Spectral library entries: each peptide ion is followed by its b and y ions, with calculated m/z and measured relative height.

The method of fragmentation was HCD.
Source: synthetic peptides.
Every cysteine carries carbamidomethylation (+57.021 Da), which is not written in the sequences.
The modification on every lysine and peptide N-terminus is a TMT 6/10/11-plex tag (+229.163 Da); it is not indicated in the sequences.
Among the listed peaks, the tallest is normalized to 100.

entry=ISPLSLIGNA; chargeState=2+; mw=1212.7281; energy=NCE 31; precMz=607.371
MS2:
  [204.098, 14] "y2"
  [261.119, 8] "y3"
  [343.254, 4] "b1"
  [374.203, 7] "y4"
  [430.286, 9] "b2"
  [640.423, 14] "b4"
  [727.455, 51] "b5"
  [840.539, 100] "b6"
  [953.623, 23] "b7"
  [1010.645, 19] "b8"
$$$$

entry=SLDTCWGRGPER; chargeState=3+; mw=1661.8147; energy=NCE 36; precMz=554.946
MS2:
  [175.119, 58] "y1"
  [317.202, 10] "b1"
  [401.214, 6] "y3"
  [429.222, 6] "y7(2+)"
  [430.286, 10] "b2"
  [458.236, 29] "y4"
  [545.313, 81] "b3"
  [559.762, 100] "y9(2+)"
  [603.300, 13] "b8(2+)"
  [617.275, 6] "y10(2+)"
  [631.811, 6] "b9(2+)"
  [646.361, 23] "b4"
  [673.817, 6] "y11(2+)"
  [680.337, 3] "b10(2+)"
  [744.859, 42] "b11(2+)"
  [806.392, 23] "b5"
$$$$

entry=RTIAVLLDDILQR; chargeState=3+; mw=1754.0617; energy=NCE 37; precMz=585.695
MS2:
  [175.119, 26] "y1"
  [193.639, 3] "b1(2+)"
  [244.163, 6] "b2(2+)"
  [300.705, 4] "b3(2+)"
  [303.178, 7] "y2"
  [336.224, 24] "b4(2+)"
  [385.758, 44] "b5(2+)"
  [416.262, 16] "y3"
  [442.300, 57] "b6(2+)"
  [487.319, 1] "b2"
  [498.842, 20] "b7(2+)"
  [529.346, 48] "y4"
  [556.355, 37] "b8(2+)"
  [600.403, 3] "b3"
  [613.869, 100] "b9(2+)"
  [644.373, 42] "y5"
  [670.411, 19] "b10(2+)"
  [671.440, 18] "b4"
  [726.953, 6] "b11(2+)"
  [759.400, 65] "y6"
  [770.509, 29] "b5"
  [790.982, 3] "b12(2+)"
  [872.484, 50] "y7"
  [883.593, 17] "b6"
  [985.568, 22] "y8"
  [1084.636, 5] "y9"
  [1155.673, 3] "y10"
  [1226.731, 8] "b9"
  [1268.757, 2] "y11"
  [1339.815, 1] "b10"
$$$$

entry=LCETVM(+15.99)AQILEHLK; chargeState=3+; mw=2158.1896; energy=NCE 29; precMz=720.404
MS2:
  [313.713, 75] "y3(2+)"
  [343.254, 10] "b1"
  [376.276, 100] "y1"
  [378.234, 25] "y4(2+)"
  [434.776, 40] "y5(2+)"
  [489.360, 65] "y2"
  [491.318, 20] "y6(2+)"
  [590.866, 5] "y8(2+)"
  [626.419, 90] "y3"
  [632.328, 5] "b3"
  [664.384, 5] "y9(2+)"
  [733.375, 10] "b4"
  [755.461, 75] "y4"
  [832.444, 65] "b5"
  [835.926, 55] "b12(2+)"
  [868.545, 65] "y5"
  [892.468, 35] "b13(2+)"
  [979.479, 25] "b6"
  [981.629, 35] "y6"
  [1050.516, 10] "b7"
  [1178.575, 30] "b8"
  [1291.659, 15] "b9"
  [1404.743, 20] "b10"
  [1533.785, 10] "b11"
$$$$

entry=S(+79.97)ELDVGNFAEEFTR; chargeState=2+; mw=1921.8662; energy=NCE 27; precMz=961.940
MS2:
  [175.119, 19] "y1"
  [276.167, 7] "y2"
  [397.169, 38] "b1"
  [423.235, 21] "y3"
  [526.211, 14] "b2"
  [552.278, 33] "y4"
  [639.295, 34] "b3"
  [681.320, 12] "y5"
  [752.357, 15] "y6"
  [754.322, 100] "b4"
  [853.391, 54] "b5"
  [899.426, 18] "y7"
  [910.412, 9] "b6"
  [1013.469, 10] "y8"
  [1024.455, 10] "b7"
  [1070.490, 42] "y9"
  [1169.559, 76] "y10"
  [1171.523, 7] "b8"
  [1284.585, 18] "y11"
  [1371.603, 7] "b10"
  [1397.670, 10] "y12"
  [1500.646, 6] "b11"
  [1526.712, 8] "y13"
$$$$

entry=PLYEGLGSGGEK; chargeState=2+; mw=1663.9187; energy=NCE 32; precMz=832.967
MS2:
  [327.223, 4] "b1"
  [376.276, 100] "y1"
  [440.307, 66] "b2"
  [505.318, 9] "y2"
  [562.340, 14] "y3"
  [603.370, 58] "b3"
  [619.361, 27] "y4"
  [706.393, 25] "y5"
  [732.413, 77] "b4"
  [763.415, 75] "y6"
  [789.434, 35] "b5"
  [876.499, 20] "y7"
  [902.518, 40] "b6"
  [933.520, 93] "y8"
  [959.540, 19] "b7"
  [1046.572, 14] "b8"
  [1062.563, 51] "y9"
  [1103.593, 8] "b9"
  [1160.615, 6] "b10"
  [1225.626, 52] "y10"
  [1289.657, 27] "b11"
  [1338.710, 14] "y11"
$$$$

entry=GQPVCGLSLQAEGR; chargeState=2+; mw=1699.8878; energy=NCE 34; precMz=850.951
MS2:
  [175.119, 17] "y1"
  [232.140, 34] "y2"
  [287.192, 29] "b1"
  [361.183, 3] "y3"
  [415.250, 91] "b2"
  [432.220, 10] "y4"
  [512.303, 3] "b3"
  [560.279, 7] "y5"
  [611.371, 29] "b4"
  [760.395, 11] "y7"
  [771.402, 14] "b5"
  [828.424, 18] "b6"
  [873.479, 3] "y8"
  [930.500, 22] "y9"
  [941.508, 23] "b7"
  [1028.540, 18] "b8"
  [1090.531, 34] "y10"
  [1141.624, 11] "b9"
  [1189.599, 9] "y11"
  [1269.682, 12] "b10"
  [1286.652, 100] "y12"
  [1340.719, 4] "b11"
  [1414.711, 3] "y13"
  [1469.762, 9] "b12"
$$$$

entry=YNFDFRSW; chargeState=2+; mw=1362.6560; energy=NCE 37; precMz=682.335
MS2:
  [205.097, 7] "y1"
  [292.129, 9] "y2"
  [393.234, 10] "b1"
  [448.230, 2] "y3"
  [507.276, 14] "b2"
  [536.774, 11] "b6(2+)"
  [580.290, 3] "b7(2+)"
  [595.299, 85] "y4"
  [654.345, 11] "b3"
  [710.326, 1] "y5"
  [769.372, 100] "b4"
  [857.394, 3] "y6"
  [916.440, 9] "b5"
  [971.437, 8] "y7"
$$$$

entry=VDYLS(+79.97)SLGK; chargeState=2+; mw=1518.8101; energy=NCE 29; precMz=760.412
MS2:
  [329.239, 31] "b1"
  [376.276, 39] "y1"
  [433.297, 36] "y2"
  [444.266, 100] "b2"
  [546.381, 13] "y3"
  [607.329, 23] "b3"
  [633.413, 46] "y4"
  [800.412, 9] "y5"
  [913.496, 3] "y6"
  [1076.559, 9] "y7"
  [1087.527, 6] "b7"
  [1191.586, 8] "y8"
$$$$